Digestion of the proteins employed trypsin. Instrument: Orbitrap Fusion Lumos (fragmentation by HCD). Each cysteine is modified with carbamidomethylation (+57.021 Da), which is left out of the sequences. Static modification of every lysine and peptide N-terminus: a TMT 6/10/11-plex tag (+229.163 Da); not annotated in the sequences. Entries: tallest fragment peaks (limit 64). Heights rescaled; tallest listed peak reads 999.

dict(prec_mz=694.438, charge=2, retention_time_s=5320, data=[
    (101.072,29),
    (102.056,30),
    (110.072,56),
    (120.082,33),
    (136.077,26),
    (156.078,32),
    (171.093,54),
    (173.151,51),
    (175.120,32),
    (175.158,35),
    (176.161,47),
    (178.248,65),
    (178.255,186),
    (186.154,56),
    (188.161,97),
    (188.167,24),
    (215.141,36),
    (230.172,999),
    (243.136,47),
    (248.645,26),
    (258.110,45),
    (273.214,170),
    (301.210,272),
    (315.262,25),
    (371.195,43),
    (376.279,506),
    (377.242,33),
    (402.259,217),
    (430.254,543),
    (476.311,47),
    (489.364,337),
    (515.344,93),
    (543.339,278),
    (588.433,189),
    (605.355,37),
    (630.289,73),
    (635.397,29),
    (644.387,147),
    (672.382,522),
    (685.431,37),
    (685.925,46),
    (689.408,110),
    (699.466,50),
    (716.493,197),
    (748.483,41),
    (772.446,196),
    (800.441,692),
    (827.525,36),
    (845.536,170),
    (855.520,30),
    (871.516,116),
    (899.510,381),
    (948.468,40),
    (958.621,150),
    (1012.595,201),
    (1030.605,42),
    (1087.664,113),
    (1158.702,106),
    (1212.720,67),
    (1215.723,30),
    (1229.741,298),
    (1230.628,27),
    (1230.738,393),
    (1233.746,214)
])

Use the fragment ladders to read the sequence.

Charge 2+ and m/z 694.438 put the neutral mass of the precursor at 1386.861 Da.

Beginning at water plus a proton (19.018), read the y ions from the C-terminus:
y1 376.279: +357.261 = K(+229.16)
y2 489.364: +113.085 = L/I
y3 588.433: +99.069 = V
y4 716.493: +128.060 = Q
y5 845.536: +129.043 = E
y6 958.621: +113.085 = L/I
y7 1087.664: +129.043 = E
From the final y ion to the whole peptide (MH+): 300.20 = A with the terminal +229.16

b series, N-terminal end first, starting from the mass of a proton (1.007):
b1 301.210: +300.203 = A with the terminal +229.16
b2 430.254: +129.044 = E
b3 543.339: +113.085 = L/I
b4 672.382: +129.043 = E
b5 800.441: +128.059 = Q
b6 899.510: +99.069 = V
b7 1012.595: +113.085 = L/I
Final b -> MH+ less water: 357.26 = K(+229.16)

The matched peptide is AELEQVLK, calculated mass 1386.849 Da. Telling L from I takes more than these masses.

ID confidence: very high
Identified fragments:
  230.172 intact tag
  800.441 b5+
  430.254 b2+
  672.382 b4+
  376.279 y1+
  899.510 b6+
  489.364 y2+
  543.339 b3+
  301.210 b1+
  402.259 a2+
  1012.595 b7+
  716.493 y4+
  772.446 a5+
  588.433 y3+
  273.214 a1+
  845.536 y5+
  958.621 y6+
  644.387 a4+
  871.516 a6+
  1087.664 y7+
  515.344 a3+
  699.466 y4-NH3+
  243.136 int EL
  685.925 precursor-NH3++
  258.110 int EQ
  371.195 int LEQ
  685.431 precursor-H2O++
  827.525 y5-H2O+
  215.141 int EL-CO
  102.056 immonium E
  101.072 immonium Q